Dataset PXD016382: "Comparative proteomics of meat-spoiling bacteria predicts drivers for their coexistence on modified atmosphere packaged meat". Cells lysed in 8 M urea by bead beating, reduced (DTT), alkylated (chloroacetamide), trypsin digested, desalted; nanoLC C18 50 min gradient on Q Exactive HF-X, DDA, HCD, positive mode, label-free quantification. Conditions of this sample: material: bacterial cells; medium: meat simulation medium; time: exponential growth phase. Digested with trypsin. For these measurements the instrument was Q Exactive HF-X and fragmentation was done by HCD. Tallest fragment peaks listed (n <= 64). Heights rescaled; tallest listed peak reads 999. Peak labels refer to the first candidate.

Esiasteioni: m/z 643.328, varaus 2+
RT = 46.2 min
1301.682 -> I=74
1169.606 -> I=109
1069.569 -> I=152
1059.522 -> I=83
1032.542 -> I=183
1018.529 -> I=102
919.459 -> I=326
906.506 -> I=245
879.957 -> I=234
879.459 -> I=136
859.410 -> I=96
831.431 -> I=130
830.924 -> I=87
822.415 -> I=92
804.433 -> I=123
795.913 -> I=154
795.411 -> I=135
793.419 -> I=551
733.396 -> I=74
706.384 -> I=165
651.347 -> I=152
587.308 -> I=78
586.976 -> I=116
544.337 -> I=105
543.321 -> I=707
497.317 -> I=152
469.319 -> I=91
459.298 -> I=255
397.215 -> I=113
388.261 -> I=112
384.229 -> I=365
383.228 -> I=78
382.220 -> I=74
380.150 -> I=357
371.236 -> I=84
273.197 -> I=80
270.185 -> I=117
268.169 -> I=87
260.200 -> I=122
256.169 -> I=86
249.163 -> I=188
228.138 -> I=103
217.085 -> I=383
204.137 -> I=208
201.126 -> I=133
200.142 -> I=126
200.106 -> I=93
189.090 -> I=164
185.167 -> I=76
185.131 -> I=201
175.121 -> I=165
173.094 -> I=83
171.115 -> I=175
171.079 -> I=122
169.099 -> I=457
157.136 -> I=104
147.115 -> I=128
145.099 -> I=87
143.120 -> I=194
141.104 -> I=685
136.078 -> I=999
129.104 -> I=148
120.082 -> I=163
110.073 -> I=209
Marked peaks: 129.104 [y1-H2O+], 136.078 [imm(Y)], 147.115 [y1+], 189.090 [a2+], 217.085 [b2+], 268.169 [internal PGI], 371.236 [y3-H2O+], 380.150 [b3+], 397.215 [y7++], 543.321 [y5+], 706.384 [y6+], 793.419 [y7+], 906.506 [y8+], 1069.569 [y9+]
Leading candidate: TDYLSYPGIEK [high, 95%]
Mods: none; Calculated monoisotopic mass: 1284.6238 Da; Backbone bonds with an ion: 6 of 10; Measured neutral mass: 1284.641 Da; Order not shown by the fragments: T1-D2, P7-E10
Apparently also in the isolation window: GIVLNEPSVVAVDDKTDR, 3+, precursor 643.02. Ions: 171.115 [b2+], 175.121 [y1+], 270.185 [b3+], 497.317 [b5+], 919.459 [y8+], 1018.529 [y9+], 1301.682 [y12+]